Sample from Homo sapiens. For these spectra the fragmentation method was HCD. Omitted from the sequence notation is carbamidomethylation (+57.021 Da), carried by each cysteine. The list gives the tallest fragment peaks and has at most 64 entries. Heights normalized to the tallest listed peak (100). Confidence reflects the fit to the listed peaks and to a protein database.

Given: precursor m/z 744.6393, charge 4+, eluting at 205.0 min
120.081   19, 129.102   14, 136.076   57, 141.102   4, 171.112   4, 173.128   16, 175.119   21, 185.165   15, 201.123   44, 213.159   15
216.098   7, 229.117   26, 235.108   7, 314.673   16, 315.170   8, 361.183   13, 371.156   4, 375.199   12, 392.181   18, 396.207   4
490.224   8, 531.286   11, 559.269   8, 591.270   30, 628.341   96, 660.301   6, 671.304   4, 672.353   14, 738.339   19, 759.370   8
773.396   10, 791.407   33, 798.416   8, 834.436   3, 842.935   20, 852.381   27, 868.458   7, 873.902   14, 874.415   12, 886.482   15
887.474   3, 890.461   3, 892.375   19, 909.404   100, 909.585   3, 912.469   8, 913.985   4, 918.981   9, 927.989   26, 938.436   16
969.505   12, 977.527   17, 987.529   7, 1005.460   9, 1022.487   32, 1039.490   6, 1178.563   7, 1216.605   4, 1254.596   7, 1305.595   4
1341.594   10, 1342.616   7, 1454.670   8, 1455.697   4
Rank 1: TVDKDITLTNDKPATAIGVIGNFTDAER (near certain, 99%)
Mods: none | Elemental formula: C128H211N35O46 | Calculated mass: 2974.5247 Da | Mass error: +1.1 ppm | Matched intensity: 58% | From protein: Kinesin-1 heavy chain (KIF5B, P33176) | Location: 391-418 | Species: Homo sapiens
Peak labels: 120.08 imm(F) | 171.11 internal-IG | 173.13 a2 | 175.12 y1 | 185.17 internal-VI-CO | 201.12 b2 | 213.16 internal-VI | 216.10 internal-TN | 229.12 internal-DI | 375.20 y3 | 490.22 y4 | 559.27 b5 | 591.27 y5 | 672.35 b6 | 738.34 y6 | 759.37 y15-NH3++ | 773.40 b7 | 798.42 b15-H2O++ | 834.44 b16-NH3++ | 842.94 b16++ | 852.38 y7 | 886.48 b8 | 887.47 y25+++ | 890.46 b17-H2O++ | 892.38 y8-NH3 | 909.40 y8 | 918.98 b18-H2O++ | 927.99 b18++ | 977.53 b19++ | 987.53 b9 | 1005.46 y9-NH3 | 1022.49 y9 | 1178.56 y11 | 1216.61 b11